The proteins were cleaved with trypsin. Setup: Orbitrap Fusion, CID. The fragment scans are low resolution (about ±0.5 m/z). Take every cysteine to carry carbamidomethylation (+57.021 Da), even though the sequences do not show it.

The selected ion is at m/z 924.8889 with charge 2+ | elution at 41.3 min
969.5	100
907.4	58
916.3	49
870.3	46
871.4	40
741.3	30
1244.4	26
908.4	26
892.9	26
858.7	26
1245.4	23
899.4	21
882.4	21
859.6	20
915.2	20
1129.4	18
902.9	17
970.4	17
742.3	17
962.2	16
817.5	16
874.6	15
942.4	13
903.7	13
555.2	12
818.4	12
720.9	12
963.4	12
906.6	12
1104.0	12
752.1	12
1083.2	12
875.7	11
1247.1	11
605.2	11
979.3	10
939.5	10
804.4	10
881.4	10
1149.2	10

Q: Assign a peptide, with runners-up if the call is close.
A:
* VDENFDCVEADDVEGK(+8) [99%]

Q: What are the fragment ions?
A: 969.5 y9, 870.3 y8, 741.3 y7, 1244.4 y11, 1245.4 y11 isotope, 1129.4 y10, 970.4 y9 isotope, 742.3 y7 isotope, 962.2 b8-NH3, 555.2 y5, 963.4 b8-NH3 isotope, 605.2 b5, 979.3 b8

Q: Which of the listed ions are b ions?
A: b5 and b8.